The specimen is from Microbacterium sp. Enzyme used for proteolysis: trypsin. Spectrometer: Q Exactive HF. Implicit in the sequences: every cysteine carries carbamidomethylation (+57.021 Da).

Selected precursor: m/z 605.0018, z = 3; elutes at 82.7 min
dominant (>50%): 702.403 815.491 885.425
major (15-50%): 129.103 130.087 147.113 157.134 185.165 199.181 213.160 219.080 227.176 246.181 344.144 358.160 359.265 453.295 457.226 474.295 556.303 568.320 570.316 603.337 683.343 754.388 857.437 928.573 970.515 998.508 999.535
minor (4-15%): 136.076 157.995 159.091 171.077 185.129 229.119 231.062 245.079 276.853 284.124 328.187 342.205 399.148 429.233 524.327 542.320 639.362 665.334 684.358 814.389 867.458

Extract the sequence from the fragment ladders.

Neutral mass 1811.984 Da (precursor m/z 605.0018, 3+).

y ions in order from the C-terminus, measured from water plus a proton (19.018):
y1 147.113: +128.095 = K
y2 246.181: +99.068 = V
y3 359.265: +113.084 = L/I
y4 474.295: +115.030 = D
y5 603.337: +129.042 = E
y6 702.403: +99.066 = V
y7 815.491: +113.088 = L/I
y8 928.573: +113.082 = L/I
Delta mass, final y ion to intact peptide (MH+): 884.42 = a gap that this step does not resolve

b ladder, read from the N-terminal end, beginning with a proton (1.007):
b? 453.295: +452.288 = a gap that this step does not resolve
b? 568.320: +115.025 = D
b? 683.343: +115.023 = D
b? 814.389: +131.046 = M
b? 885.425: +71.036 = A
b? 998.508: +113.083 = L/I

Result: {452.288}DDMALLVEDLVK, incomplete where a mass is shown. Any L could be I.

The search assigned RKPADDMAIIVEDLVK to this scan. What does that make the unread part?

452.288: RKPA, 452.286 by calculation
Total: 1811.982 Da calculated, 1811.984 Da from the precursor.

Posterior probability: 99%
Annotated peaks: 815.49 -> y7; 702.40 -> y6; 885.43 -> b8; 457.23 -> int IVED; 928.57 -> y8; 344.14 -> int VED; 603.34 -> y5; 998.51 -> b9; 199.18 -> int II-28; 683.34 -> b6; 147.11 -> y1; 185.17 -> int IV-28; 568.32 -> b5; 213.16 -> int IV; 246.18 -> y2; 970.52 -> a9; 474.30 -> y4; 130.09 -> y1-17; 157.13 -> int AI-28; 358.16 -> int EDL; 129.10 -> y1-18; 359.27 -> y3; 453.30 -> b4; 556.30 -> b10^2+; 227.18 -> int II; 229.12 -> int VE; 245.08 -> int ED; 665.33 -> b6-18; 231.06 -> int DD; 814.39 -> b7; 399.15 -> int PADD; 328.19 -> int DLV; 342.21 -> int IVE; 185.13 -> int AI; 284.12 -> int PAD